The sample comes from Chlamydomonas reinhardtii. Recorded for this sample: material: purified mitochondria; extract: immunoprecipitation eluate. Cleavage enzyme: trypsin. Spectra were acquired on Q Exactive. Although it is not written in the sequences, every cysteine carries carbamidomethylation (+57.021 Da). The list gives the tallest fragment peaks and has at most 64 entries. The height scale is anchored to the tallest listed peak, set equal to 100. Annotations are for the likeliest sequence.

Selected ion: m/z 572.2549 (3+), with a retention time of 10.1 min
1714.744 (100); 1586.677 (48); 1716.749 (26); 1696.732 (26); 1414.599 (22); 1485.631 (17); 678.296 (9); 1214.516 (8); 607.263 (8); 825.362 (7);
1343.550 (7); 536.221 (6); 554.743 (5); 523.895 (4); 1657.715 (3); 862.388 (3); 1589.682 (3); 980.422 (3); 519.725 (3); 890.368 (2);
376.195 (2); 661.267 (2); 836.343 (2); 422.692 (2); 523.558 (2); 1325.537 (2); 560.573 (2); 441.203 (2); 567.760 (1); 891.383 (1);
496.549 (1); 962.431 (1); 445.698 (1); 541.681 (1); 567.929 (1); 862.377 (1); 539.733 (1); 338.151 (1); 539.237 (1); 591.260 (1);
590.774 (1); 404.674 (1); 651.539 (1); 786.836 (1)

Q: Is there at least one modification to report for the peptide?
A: No modification to report.

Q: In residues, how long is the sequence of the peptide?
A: The peptide is 17 residues long.

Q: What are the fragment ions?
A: 1714.744 is precursor+, 1586.677 is y15+, 1414.599 is y13+, 1485.631 is y14+, 678.296 is y7+, 1214.516 is y11+, 607.263 is y6+, 825.362 is y8+, 1343.550 is y12+, 536.221 is y5+, 554.743 is b11++, 1657.715 is y16+, 890.368 is b9+, 376.195 is y4+, 661.267 is y7-NH3+, 1325.537 is y12-H2O+, 962.431 is y9+, 445.698 is b9++, 862.377 is a9+, 539.237 is y10++, 404.674 is y8-NH3++

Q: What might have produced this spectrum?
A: GATAAEHDHFAACSGGR (99%)

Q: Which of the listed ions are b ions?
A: b9 and b11.